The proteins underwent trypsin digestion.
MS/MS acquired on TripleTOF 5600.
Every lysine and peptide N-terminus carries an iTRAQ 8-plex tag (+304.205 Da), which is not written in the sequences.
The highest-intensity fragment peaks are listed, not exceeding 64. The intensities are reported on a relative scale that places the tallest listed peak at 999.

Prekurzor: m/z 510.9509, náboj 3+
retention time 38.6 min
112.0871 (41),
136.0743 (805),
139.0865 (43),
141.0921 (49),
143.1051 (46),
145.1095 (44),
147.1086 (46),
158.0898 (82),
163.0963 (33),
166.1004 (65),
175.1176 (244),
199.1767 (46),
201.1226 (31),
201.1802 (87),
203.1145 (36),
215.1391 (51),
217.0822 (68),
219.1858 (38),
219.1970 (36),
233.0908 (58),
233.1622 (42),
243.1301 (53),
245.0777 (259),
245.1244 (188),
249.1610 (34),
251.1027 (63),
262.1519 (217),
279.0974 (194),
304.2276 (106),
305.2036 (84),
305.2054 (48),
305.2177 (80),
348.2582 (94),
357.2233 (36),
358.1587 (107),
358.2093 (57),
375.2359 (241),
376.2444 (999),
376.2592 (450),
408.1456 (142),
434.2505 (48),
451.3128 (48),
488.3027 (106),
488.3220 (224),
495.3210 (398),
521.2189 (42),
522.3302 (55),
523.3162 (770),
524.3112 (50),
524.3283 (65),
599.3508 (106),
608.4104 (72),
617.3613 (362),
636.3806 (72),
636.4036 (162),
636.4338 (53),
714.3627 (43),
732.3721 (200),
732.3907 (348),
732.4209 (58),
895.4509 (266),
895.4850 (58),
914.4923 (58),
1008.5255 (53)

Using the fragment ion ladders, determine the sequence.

The precursor, m/z 510.9509 with charge state 3+, has neutral mass 1529.831 Da.

Series: y; read from: C-terminus; start: water plus a proton (19.018):
y1 175.1176: +156.0998 = R
y2 262.1519: +87.0343 = S
y3 375.2359: +113.0840 = L/I
y4 488.3220: +113.0861 = L/I
y5 617.3613: +129.0393 = E
y6 732.3907: +115.0294 = D
y7 895.4509: +163.0602 = Y
y8 1008.5255: +113.0746 = L/I
The last y ion falls 522.31 short of MH+, which corresponds to a gap that could be A + F, after taking off the terminal +304.21

Beginning at a proton (1.007), read the b ions from the N-terminus:
b1 376.2444: +375.2371 = A with the terminal +304.21
b2 523.3162: +147.0718 = F
b3 636.4036: +113.0874 = L/I
b5 914.4923: +278.0887 = a gap that could be D + Y, or M + M(+15.99)

Matched to AFLYDELISR, 1529.840 Da calc. Telling L from I takes more than these masses.

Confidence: 99%
Annotation: 376.2444 [b1] | 136.0743 [Imm-Y] | 523.3162 [b2] | 495.3210 [a2] | 617.3613 [y5] | 732.3907 [y6] | 895.4509 [y7] | 245.0777 [int. DE] | 175.1176 [y1] | 375.2359 [y3] | 488.3220 [y4] | 262.1519 [y2] | 279.0974 [int. YD] | 245.1244 [y2-NH3] | 636.4036 [b3] | 358.1587 [int. DEL] | 599.3508 [y5-H2O] | 348.2582 [a1] | 158.0898 [y1-NH3] | 608.4104 [a3] | 217.0822 [int. DE-CO] | 251.1027 [int. YD-CO] | 914.4923 [b5] | 358.2093 [y3-NH3] | 1008.5255 [y8] | 112.0871 [Imm-R-NH3] | 357.2233 [y3-H2O] | 201.1226 [int. IS]